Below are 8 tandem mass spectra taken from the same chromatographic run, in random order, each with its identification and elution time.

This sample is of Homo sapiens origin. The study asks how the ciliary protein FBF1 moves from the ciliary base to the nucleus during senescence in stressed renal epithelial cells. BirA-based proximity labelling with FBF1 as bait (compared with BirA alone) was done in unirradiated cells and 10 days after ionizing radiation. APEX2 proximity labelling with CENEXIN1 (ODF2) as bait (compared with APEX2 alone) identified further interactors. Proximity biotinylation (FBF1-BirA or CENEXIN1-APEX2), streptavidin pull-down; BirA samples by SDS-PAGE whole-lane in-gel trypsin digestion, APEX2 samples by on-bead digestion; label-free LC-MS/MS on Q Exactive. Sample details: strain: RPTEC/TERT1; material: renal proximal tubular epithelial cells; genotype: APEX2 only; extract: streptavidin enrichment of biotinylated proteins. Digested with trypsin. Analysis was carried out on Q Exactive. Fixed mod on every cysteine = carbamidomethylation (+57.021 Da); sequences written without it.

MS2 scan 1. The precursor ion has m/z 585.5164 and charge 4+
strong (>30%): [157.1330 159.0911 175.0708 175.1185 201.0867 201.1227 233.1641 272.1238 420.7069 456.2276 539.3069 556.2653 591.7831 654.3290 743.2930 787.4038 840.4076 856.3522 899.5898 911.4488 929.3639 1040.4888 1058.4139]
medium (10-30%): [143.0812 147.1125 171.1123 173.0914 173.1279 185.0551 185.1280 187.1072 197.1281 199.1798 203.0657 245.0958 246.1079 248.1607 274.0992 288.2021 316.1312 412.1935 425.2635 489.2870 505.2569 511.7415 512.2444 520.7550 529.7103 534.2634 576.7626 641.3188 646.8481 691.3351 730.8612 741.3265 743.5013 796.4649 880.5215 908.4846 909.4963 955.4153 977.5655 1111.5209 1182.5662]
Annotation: int. AA = 143.0812 | W immonium = 159.0911 | int. VA = 171.1123 | int. AE-28 = 173.0914 | a2 = 175.0708 | y1 = 175.1185 | b2-18 = 185.0551 | int. AE = 201.0867 | b2 = 203.0657 | int. AAE = 272.1238 | y2 = 288.2021 | y6-17^2 = 412.1935 | y6^2 = 420.7069 | y3 = 425.2635 | y7^2 = 456.2276 | y8-18^2 = 511.7415 | y8-18^2+i = 512.2444 | b9^2 = 529.7103 | y4 = 539.3069 | y9^2 = 556.2653 | y10^2 = 591.7831 | y11^2 = 641.3188 | y5 = 654.3290 | b7 = 743.2930 | y6 = 840.4076 | y7 = 911.4488 | b8 = 929.3639 | y8 = 1040.4888 | b9 = 1058.4139 | y9 = 1111.5209 | y10 = 1182.5662
Leading candidate: DSDGRPDWEVAAEAWDNHLR, probability 0.99
Eluted at 74.9 min

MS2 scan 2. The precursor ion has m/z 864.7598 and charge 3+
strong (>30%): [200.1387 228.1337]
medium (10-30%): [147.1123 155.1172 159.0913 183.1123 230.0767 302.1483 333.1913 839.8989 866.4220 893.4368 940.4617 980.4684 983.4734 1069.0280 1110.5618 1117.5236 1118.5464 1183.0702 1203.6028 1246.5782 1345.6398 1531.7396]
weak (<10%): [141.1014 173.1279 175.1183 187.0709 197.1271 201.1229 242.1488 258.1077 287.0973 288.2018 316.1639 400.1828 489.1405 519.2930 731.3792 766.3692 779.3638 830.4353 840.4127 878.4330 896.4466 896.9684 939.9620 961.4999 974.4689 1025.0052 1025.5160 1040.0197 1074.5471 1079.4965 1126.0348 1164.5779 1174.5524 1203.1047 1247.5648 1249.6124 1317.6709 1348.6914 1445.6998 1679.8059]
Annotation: y1 = 147.1123 | W immonium = 159.0913 | int. LS-28 = 173.1279 | int. LS-18 = 183.1123 | a2 = 200.1387 | int. LS = 201.1229 | b2 = 228.1337 | int. ND = 230.0767 | int. NDG = 287.0973 | y2-17 = 316.1639 | y2 = 333.1913 | int. INDG = 400.1828 | y4 = 519.2930 | y6-18 = 731.3792 | y14^2 = 766.3692 | y15^2 = 839.8989 | y8 = 893.4368 | y16^2 = 896.4466 | y17^2 = 939.9620 | y17^2+i = 940.4617 | y18-18^2 = 974.4689 | y9 = 980.4684 | y18^2 = 983.4734 | y19^2 = 1040.0197 | y10 = 1117.5236 | y21^2 = 1126.0348 | y22-17^2 = 1174.5524 | y22^2 = 1183.0702 | y11 = 1246.5782 | y12 = 1345.6398 | y14 = 1531.7396
Leading candidate: NINDGLSSLFSVVEHSGSTESVWK, probability 0.99
Eluted at 98.8 min

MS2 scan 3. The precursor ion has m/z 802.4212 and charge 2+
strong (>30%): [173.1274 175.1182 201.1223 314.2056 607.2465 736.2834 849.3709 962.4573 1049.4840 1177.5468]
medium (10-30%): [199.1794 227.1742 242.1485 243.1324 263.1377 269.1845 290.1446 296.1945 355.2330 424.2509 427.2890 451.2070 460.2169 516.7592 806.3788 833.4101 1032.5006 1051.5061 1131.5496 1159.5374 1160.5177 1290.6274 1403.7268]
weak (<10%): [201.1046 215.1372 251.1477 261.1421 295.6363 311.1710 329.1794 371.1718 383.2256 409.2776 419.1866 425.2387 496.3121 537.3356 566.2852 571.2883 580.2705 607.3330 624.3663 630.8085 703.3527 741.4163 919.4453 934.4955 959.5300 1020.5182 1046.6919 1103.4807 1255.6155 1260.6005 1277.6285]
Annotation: a2 = 173.1274 | y1 = 175.1182 | int. IL-28 = 199.1794 | b2 = 201.1223 | int. IE-28 = 215.1372 | int. IL = 227.1742 | int. LQ = 242.1485 | int. IE = 243.1324 | y2 = 290.1446 | b3-18 = 296.1945 | int. LQS-18 = 311.1710 | b3 = 314.2056 | int. LQS = 329.1794 | int. LLQ = 355.2330 | b4-18 = 409.2776 | y3 = 419.1866 | b4 = 427.2890 | b5-18 = 537.3356 | y10-18^2 = 580.2705 | y5 = 607.2465 | b6-18 = 624.3663 | y6 = 736.2834 | y7 = 849.3709 | y8 = 962.4573 | y9 = 1049.4840 | y10-18 = 1159.5374 | y10-17 = 1160.5177 | y10 = 1177.5468 | y11 = 1290.6274
Leading candidate: SILLQSLIEGMEDR, probability 0.99
Eluted at 101.8 min

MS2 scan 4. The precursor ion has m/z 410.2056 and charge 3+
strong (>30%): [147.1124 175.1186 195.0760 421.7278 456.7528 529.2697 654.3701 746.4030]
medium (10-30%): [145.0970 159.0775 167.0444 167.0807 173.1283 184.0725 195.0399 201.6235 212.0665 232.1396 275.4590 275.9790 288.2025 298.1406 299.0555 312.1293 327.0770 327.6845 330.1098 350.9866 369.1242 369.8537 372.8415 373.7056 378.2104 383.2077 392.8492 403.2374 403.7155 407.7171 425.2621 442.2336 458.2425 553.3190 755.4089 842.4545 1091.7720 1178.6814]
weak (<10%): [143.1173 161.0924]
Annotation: y1 = 175.1186 | b2-17 = 212.0665 | y2 = 288.2025 | y5^2 = 327.6845 | y6^2 = 378.2104 | y7^2 = 421.7278 | y3 = 425.2621 | y4 = 553.3190 | y5 = 654.3701 | y6 = 755.4089 | y7 = 842.4545
Leading candidate: NNSASTTQHLR, probability 0.99
Eluted at 20.8 min

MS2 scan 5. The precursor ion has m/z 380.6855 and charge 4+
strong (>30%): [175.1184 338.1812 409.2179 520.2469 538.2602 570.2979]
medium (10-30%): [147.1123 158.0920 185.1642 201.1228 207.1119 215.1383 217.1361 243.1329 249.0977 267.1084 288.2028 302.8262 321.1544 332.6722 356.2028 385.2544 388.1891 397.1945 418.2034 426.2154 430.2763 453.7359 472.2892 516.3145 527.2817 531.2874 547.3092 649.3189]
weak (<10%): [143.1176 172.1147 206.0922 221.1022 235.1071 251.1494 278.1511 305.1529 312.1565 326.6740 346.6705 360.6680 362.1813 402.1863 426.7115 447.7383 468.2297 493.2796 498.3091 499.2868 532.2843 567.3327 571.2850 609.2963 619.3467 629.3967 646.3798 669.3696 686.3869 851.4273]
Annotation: y1-17 = 158.0920 | y1 = 175.1184 | int. AY-28 = 207.1119 | a2 = 215.1383 | int. AY = 235.1071 | b2 = 243.1329 | int. EH-18 = 249.0977 | int. HL = 251.1494 | int. EH = 267.1084 | y2-17 = 321.1544 | y2 = 338.1812 | b3-18 = 362.1813 | y3 = 409.2179 | b7^2 = 426.2154 | b4 = 493.2796 | y4-18 = 520.2469 | y4 = 538.2602 | b7 = 851.4273
Leading candidate: IEHLKDDMEAYR, probability 0.99
Eluted at 41.1 min

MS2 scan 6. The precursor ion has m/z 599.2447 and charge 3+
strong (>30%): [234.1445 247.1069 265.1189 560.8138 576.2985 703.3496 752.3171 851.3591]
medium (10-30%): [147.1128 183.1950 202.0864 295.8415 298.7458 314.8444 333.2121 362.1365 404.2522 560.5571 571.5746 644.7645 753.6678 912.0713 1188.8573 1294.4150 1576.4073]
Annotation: y1 = 147.1128 | y2 = 234.1445 | a2 = 265.1189 | y3 = 333.2121 | b3-18 = 362.1365 | y4 = 404.2522 | y6 = 576.2985 | y12^2 = 644.7645 | y14^2 = 752.3171 | y8 = 851.3591
Leading candidate: EYSQHNGEDCGDAVSK, probability 0.99
Eluted at 23.2 min

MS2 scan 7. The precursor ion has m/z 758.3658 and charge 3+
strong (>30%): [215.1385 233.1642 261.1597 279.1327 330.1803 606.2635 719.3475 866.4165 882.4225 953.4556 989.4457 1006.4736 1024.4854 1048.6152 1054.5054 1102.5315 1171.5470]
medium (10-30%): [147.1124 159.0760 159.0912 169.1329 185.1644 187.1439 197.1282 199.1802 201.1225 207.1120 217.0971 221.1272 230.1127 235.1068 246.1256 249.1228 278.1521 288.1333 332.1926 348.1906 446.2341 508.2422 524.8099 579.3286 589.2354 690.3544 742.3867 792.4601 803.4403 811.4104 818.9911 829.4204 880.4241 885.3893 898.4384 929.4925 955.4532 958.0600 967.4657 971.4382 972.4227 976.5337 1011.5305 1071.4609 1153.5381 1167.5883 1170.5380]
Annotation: y1 = 147.1124 | a2 = 185.1644 | y2-17 = 201.1225 | y3 = 332.1926 | y4 = 446.2341 | b5 = 579.3286 | y5-17 = 589.2354 | y5 = 606.2635 | y6 = 719.3475 | b6 = 742.3867 | b7-18 = 811.4104 | b7 = 829.4204 | y7 = 866.4165 | y8 = 967.4657 | b16^2 = 971.4382 | b8-17 = 972.4227 | b8 = 989.4457 | y9-18 = 1006.4736 | y9 = 1024.4854 | b9 = 1102.5315 | y10-18 = 1153.5381 | y10 = 1171.5470
Leading candidate: LVQHTYSCLFGTFLCNNAK, probability 0.99
Eluted at 79.7 min

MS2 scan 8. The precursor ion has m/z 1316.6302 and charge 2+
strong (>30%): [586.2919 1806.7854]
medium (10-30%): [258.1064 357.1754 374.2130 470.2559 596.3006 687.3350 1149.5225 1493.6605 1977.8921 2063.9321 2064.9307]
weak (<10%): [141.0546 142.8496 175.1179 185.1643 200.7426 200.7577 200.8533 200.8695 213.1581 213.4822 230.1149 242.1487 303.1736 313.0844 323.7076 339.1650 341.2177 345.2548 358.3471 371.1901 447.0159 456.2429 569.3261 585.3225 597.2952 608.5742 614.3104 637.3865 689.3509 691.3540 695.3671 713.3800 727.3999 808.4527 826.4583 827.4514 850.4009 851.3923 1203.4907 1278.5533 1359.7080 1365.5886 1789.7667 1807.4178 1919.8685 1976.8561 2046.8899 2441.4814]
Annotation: y1 = 175.1179 | a2 = 185.1643 | b2 = 213.1581 | int. IQ = 242.1487 | int. QE = 258.1064 | y2 = 303.1736 | int. QEV-18 = 339.1650 | b3 = 341.2177 | int. QEV = 357.1754 | int. IQE = 371.1901 | y3 = 374.2130 | b4 = 470.2559 | b5 = 569.3261 | y5 = 586.2919 | y6 = 687.3350 | b7-18 = 695.3671 | b7 = 713.3800 | b8-18 = 808.4527 | b8 = 826.4583 | y7 = 850.4009 | y10 = 1149.5225 | y11 = 1278.5533 | y12 = 1365.5886 | y14 = 1493.6605 | y17-17 = 1789.7667 | y17 = 1806.7854 | y18 = 1919.8685 | y19 = 1976.8561 | y20-17 = 2046.8899 | y20 = 2063.9321 | y20+i = 2064.9307
Leading candidate: VIQEVSGLPSEGASEGNQYTPDAQR, probability 0.99
Eluted at 54.9 min